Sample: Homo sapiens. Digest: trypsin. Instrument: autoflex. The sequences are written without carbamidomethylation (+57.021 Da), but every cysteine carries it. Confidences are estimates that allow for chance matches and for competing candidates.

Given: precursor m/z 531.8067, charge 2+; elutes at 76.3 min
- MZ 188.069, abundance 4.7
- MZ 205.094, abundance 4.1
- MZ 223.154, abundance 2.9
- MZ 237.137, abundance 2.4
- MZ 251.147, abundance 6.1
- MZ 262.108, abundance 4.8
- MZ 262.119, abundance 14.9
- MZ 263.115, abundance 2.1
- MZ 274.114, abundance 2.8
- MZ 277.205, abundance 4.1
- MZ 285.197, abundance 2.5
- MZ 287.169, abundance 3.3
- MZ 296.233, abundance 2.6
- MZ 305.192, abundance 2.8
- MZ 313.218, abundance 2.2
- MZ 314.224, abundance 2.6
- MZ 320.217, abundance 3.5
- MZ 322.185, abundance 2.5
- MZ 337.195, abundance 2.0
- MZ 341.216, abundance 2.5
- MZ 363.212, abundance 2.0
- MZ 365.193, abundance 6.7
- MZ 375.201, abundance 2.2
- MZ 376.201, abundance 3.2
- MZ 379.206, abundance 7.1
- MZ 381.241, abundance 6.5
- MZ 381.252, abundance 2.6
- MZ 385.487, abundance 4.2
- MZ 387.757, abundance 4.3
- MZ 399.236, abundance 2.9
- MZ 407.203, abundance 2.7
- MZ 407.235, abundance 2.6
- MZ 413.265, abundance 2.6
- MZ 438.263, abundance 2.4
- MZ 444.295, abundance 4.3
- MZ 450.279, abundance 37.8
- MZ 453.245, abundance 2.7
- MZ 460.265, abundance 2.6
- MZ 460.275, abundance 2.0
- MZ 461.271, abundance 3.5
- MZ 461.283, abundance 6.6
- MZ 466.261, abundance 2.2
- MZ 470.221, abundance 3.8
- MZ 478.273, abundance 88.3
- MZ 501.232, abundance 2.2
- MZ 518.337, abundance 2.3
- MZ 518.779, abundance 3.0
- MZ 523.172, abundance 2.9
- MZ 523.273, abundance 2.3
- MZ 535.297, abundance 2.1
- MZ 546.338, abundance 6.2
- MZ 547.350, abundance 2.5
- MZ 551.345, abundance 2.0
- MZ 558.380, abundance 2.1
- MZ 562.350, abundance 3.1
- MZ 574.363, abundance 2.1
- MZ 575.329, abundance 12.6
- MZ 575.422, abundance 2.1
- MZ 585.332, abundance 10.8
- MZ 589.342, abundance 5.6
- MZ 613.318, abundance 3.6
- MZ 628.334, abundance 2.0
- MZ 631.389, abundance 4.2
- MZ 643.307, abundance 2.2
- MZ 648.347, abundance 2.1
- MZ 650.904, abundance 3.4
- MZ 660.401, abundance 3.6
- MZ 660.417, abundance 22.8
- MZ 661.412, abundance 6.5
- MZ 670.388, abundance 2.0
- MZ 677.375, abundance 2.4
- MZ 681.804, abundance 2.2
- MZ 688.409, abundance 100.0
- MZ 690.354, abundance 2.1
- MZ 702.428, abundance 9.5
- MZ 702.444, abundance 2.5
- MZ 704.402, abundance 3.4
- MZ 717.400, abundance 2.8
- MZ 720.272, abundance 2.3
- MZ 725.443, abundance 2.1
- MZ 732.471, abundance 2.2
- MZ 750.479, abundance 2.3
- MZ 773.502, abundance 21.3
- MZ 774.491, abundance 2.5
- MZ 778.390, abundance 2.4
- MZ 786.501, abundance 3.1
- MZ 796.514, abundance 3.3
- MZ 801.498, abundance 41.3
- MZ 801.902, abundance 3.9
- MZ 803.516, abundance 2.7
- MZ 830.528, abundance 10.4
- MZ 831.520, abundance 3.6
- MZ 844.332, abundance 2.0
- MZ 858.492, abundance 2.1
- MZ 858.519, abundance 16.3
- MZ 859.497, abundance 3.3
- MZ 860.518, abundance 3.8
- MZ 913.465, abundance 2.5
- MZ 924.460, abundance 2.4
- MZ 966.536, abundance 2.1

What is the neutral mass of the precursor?
Mass (neutral) 1061.599 Da, computed as (m/z − 1.00728) × 2.

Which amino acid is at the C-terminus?
Tryptophan (W)

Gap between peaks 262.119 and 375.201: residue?
Delta = 113.082; match: leucine or isoleucine (L/I) (residue mass 113.084).

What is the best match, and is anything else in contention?
HLAGVPLIGW
Confidence: 99%
Other contenders: none

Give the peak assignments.
688.409: b7; 478.273: b5; 801.498: b8; 450.279: a5; 660.417: a7; 773.502: a8; 858.519: b9; 262.119: y2; 575.329: b6; 585.332: y5; 379.206: b4; 251.147: b2; 205.094: y1; 223.154: a2; 460.265: b5-H2O; 341.216: internal LAGV; 322.185: b3; 375.201: y3; 670.388: b7-H2O